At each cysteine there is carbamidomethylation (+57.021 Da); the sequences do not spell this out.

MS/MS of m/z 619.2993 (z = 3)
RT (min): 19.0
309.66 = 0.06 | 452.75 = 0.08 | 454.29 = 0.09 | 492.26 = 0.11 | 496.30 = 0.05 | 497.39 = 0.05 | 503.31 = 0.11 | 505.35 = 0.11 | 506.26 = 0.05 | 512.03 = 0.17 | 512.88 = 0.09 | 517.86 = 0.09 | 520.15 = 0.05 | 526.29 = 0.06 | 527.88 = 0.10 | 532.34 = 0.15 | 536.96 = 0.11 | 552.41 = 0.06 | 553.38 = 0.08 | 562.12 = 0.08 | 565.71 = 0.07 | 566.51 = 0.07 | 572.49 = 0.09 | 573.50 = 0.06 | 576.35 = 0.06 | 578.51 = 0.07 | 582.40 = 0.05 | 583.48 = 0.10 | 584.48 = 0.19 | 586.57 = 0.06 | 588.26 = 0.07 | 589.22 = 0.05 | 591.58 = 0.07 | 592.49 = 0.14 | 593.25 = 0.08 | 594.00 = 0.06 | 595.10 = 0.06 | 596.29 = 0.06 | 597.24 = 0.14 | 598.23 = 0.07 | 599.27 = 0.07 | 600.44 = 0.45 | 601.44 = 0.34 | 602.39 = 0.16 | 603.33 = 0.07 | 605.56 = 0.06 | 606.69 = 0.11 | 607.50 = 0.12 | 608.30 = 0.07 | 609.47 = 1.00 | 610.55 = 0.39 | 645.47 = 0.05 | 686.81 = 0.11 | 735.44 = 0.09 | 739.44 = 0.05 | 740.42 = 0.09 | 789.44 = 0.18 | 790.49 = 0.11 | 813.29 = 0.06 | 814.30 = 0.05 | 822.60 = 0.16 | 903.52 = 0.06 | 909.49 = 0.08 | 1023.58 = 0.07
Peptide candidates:
1. VIACASHGILTDPACDR | fairly high
Theoretical neutral mass: 1854.8717 Da; Precursor mass error: +2.4 ppm; Cleavages seen: 4 of 16; Taxon: Leishmania infantum; Order not fixed by the main ion series: V1-I2, A3-H7, G8-I9, T11-R17
Fragment matches: 512.03: b10²⁺, 553.38: b11-H2O²⁺, 739.44: b7, 822.60: y15²⁺, 909.49: b9

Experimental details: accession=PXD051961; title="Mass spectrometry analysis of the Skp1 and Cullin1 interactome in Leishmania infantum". Material from Leishmania infantum was analysed. Affinity purification–mass spectrometry was used to define the interactomes of the Cullin-1-RING ligase components SKP1 and CUL1 in Leishmania infantum promastigotes. Lines expressing endogenously tagged 3xmyc-mCherry::SKP1 or 3xmyc-mCherry::CUL1 (three replicates each) were immunoprecipitated with anti-myc beads and compared to the untagged parental Cas9 T7 line (two replicates) as a negative control. Sample details: material: promastigote cells; genotype: parental Cas9 T7 (untagged control); treatment: anti-myc pull-down, no bait (control); extract: anti-myc immunoprecipitate, on-bead tryptic digest. The digesting enzyme was trypsin. For these measurements the instrument was LTQ Orbitrap Velos and fragmentation was done by CID. Fragment masses are of low resolution, good to about 0.5 m/z.